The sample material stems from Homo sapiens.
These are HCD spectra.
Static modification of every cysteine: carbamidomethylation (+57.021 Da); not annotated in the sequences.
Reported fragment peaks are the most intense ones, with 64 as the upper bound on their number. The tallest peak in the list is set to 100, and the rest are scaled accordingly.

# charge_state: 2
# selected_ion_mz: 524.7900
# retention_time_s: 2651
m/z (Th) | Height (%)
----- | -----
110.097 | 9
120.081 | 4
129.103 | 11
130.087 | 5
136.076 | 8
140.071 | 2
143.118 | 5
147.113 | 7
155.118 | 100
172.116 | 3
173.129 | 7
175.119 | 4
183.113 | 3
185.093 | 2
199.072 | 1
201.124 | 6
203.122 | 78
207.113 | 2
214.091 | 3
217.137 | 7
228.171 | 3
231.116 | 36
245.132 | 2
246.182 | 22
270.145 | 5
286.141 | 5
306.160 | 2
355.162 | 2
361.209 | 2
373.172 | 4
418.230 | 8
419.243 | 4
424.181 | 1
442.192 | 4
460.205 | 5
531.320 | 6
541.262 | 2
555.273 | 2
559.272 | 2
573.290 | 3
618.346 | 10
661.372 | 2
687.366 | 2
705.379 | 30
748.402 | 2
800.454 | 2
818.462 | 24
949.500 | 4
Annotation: 147.113: y1 +K, 246.182: y2 +V, 361.209: y3 +D, 418.230: y4 +G, 531.320: y5 +L, 618.346: y6 +S, 705.379: y7 +S, 818.462: y8 +I, 949.500: y9 +M, 231.116: b2 +VM, 129.103: y1-H2O, 130.087: y1-NH3, 228.171: y2-H2O, 687.366: y7-H2O, 800.454: y8-H2O, 203.122: a2, 173.129: IS-CO internal, 183.113: IS-H2O internal, 201.124: IS internal, 217.137: MI-CO internal, 245.132: MI internal, 286.141: LGD internal, 373.172: SLGD internal
Top hit: VMISSLGDVK
Reliability: 0.99
Other candidates: none
PTMs: none; Molecular formula: C45H81N11O15S; Theoretical neutral mass: 1047.5634 Da; Precursor error: +1.9 ppm; Share of listed intensity explained: 62%; From protein: Methanethiol oxidase (SELENBP1, Q13228); Position in protein: 147-156; Taxon: Homo sapiens; Stretches of unproven order: none